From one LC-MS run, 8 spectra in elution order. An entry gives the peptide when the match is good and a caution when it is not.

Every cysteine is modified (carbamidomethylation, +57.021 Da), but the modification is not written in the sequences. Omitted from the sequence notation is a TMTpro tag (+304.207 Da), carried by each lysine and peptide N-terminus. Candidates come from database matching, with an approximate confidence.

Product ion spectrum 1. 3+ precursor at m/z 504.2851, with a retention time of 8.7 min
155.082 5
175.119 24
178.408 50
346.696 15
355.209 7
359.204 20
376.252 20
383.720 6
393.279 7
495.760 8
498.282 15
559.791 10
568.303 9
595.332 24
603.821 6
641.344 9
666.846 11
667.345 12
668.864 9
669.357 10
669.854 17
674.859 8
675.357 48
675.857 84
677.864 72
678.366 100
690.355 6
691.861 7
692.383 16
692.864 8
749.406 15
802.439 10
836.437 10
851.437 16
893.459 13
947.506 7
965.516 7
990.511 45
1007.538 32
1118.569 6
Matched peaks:
y1	175.12
y3	359.20
y6 2+	355.21
y7 2+	383.72
y10	1007.54
y11 2+	568.30
b1	376.25
b6	802.44
b11 2+	668.86
y5-NH3	595.33
y6-NH3	692.38
y6-NH3 2+	346.70
y7-NH3	749.41
y8-NH3	836.44
y9-NH3	893.46
y10-NH3	990.51
y10-NH3 2+	495.76
y11-NH3	1118.57
y11-NH3 2+	559.79
precursor-H2O 3+	498.28
Candidates:
* AQPGSGPPRPSR | 0.99
Modified residues: only the fixed ones
Calculated mass: 1509.8337 Da
Intensity explained: 39%
Cleavages seen: 6 of 11
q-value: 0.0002
Cleavage: one end was not made by the enzyme

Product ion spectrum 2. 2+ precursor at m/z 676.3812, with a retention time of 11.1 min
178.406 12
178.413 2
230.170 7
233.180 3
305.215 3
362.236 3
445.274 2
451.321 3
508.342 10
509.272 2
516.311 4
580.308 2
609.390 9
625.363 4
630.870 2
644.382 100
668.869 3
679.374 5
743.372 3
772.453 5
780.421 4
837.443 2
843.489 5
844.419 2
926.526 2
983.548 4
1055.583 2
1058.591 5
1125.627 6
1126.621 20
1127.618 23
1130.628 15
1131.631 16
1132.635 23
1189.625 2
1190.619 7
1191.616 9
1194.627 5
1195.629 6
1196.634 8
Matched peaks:
y1	451.32
y2	508.34
y3	609.39
y4	772.45
y5	843.49
b1	362.24
b2	509.27
b3	580.31
b4	743.37
b5	844.42
y6-CH4SO	926.53
b2-CH4SO	445.27
b3-CH4SO	516.31
b4-CH4SO	679.37
b5-CH4SO	780.42
b6-CH4SO	837.44
precursor-CH4SO 2+	644.38
tag ion	305.22
Candidates:
* GM(+15.99)AYTGK | 0.90
Modified residues: oxidation on M2
Calculated mass: 1350.7463 Da
Intensity explained: 48%
Cleavages seen: 6 of 6
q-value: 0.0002
Cleavage: one end was not made by the enzyme

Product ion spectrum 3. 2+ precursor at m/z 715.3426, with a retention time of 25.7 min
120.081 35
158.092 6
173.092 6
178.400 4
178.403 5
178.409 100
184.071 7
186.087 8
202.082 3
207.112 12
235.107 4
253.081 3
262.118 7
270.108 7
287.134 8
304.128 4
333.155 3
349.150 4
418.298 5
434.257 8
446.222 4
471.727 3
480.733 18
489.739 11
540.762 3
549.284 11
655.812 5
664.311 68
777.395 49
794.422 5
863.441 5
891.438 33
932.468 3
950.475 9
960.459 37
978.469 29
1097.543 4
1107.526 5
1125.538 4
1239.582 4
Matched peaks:
b1	434.26
b2	549.28
b3	664.31
b4	777.40
b5	891.44
b6	978.47
b7	1125.54
b8	1239.58
y2-H2O	173.09
y3-H2O	287.13
b6-H2O	960.46
b7-H2O	1107.53
a5	863.44
a6	950.48
a7	1097.54
int. NA-CO	158.09
int. NS-H2O	184.07
int. NA	186.09
int. NS	202.08
int. SF-CO	207.11
int. SF	235.11
int. FN	262.12
int. FNA	333.16
int. NSF	349.15
F immonium	120.08
Candidates:
* EDDLNSFNAT | 0.99
Modified residues: only the fixed ones
Calculated mass: 1428.6693 Da
Intensity explained: 67%
Cleavages seen: 8 of 9
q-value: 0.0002
Cleavage: one end was not made by the enzyme

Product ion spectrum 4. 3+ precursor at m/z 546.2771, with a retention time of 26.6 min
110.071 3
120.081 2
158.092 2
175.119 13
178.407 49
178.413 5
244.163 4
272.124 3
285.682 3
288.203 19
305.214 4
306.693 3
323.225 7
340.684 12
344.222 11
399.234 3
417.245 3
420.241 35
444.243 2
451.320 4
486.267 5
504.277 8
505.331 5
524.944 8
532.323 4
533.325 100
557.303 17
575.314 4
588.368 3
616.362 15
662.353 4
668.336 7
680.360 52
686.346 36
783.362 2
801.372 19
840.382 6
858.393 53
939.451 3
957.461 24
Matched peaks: none
Candidates: not identified

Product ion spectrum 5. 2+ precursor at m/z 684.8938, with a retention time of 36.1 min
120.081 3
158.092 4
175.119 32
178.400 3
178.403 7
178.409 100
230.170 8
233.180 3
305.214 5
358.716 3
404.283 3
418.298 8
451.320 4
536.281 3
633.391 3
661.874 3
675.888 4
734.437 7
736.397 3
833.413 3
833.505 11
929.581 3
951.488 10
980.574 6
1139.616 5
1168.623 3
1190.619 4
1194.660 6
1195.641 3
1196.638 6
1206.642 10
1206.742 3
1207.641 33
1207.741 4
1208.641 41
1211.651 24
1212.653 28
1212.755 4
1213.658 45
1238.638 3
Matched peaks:
y1	175.12
y4	536.28
y6	736.40
y8	951.49
b1	418.30
b3	633.39
b4	734.44
b5	833.51
b6	980.57
b8	1194.66
y1-NH3	158.09
y7-NH3	833.41
precursor-H2O 2+	675.89
F immonium	120.08
tag ion	305.21
Candidates:
* LTNTVFVDR | 0.99
Modified residues: only the fixed ones
Calculated mass: 1367.7734 Da
Intensity explained: 23%
Cleavages seen: 6 of 8
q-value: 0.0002
Cleavage: one end was not made by the enzyme

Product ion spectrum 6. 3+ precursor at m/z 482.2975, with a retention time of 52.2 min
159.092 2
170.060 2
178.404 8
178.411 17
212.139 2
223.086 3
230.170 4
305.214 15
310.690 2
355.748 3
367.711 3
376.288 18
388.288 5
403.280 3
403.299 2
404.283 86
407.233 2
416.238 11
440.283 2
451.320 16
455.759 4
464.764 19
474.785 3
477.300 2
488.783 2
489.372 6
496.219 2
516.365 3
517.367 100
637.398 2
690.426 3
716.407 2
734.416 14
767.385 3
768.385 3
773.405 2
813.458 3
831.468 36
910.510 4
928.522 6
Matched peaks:
y1	451.32
y2	637.40
y3	734.42
y3 2+	367.71
y4	831.47
y4 2+	416.24
y5	928.52
y5 2+	464.76
b1	404.28
b2	517.37
y2-NH3 2+	310.69
y3-H2O	716.41
y4-H2O	813.46
a1	376.29
a2	489.37
W immonium	159.09
tag ion	305.21
Candidates:
* VLPPN(-17.03)WK | 0.75
* another sequence or form | 0.25

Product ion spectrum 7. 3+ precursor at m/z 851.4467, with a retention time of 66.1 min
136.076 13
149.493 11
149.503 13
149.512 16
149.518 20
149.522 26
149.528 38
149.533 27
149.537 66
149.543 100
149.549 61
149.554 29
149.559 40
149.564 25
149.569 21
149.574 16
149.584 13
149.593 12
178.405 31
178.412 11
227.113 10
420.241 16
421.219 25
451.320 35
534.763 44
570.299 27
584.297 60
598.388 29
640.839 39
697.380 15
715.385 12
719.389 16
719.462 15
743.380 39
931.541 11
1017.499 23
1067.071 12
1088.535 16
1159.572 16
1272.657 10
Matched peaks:
y1	451.32
y2	598.39
y6	1017.50
y7	1088.54
y8	1159.57
y9	1272.66
b1	420.24
b3	743.38
b6 2+	534.76
b7 2+	584.30
b8 2+	640.84
b9 2+	697.38
a3	715.39
Candidates:
* DWHPNNVLLAAGSCDFK | 0.99
Modified residues: only the fixed ones
Calculated mass: 2551.3139 Da
Intensity explained: 33%
Cleavages seen: 10 of 16
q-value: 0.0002
Cleavage: one end was not made by the enzyme

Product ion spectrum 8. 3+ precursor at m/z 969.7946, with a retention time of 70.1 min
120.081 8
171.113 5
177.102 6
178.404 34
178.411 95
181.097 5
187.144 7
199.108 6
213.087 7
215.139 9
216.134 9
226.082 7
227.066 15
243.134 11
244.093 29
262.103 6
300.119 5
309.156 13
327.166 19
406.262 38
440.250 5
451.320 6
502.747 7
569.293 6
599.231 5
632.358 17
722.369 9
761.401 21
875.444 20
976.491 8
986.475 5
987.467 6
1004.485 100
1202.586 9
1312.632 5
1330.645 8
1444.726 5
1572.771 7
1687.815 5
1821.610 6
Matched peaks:
y2	262.10
b1	406.26
b3	632.36
b4	761.40
b5	875.44
b6	1004.49
b8	1202.59
b9	1330.65
b11	1572.77
y2-H2O	244.09
b6-H2O	986.48
b6-NH3	987.47
b9-H2O	1312.63
a6	976.49
int. LG	171.11
int. PT-H2O	181.10
int. TL-CO	187.14
int. PT	199.11
int. PD	213.09
int. TL	215.14
int. LE	243.13
int. PDS	300.12
int. PTQ-H2O	309.16
int. PTQ	327.17
int. PTQL	440.25
int. PTQLE	569.29
int. PEENE	599.23
F immonium	120.08
Candidates:
* TPEENEPTQLEGGPDSLGFETLEN | 0.90
Modified residues: only the fixed ones
Calculated mass: 2906.3630 Da
Intensity explained: 66%
Cleavages seen: 9 of 23
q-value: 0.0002
Cleavage: one end was not made by the enzyme

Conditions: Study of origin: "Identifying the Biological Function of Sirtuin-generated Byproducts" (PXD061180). The sample under study is from Homo sapiens. Sample conditions: strain: HCT116; material: cell lysate; extract: soluble fraction after 48-58 °C heat gradient; multiplexed treatments: water control, O-acetyl-ADP-ribose, ADP-ribose, nicotinamide, NAD, AMP (1 mM each). The sample was digested using trypsin. MS2 spectra: HCD, acquired on Orbitrap Fusion Lumos.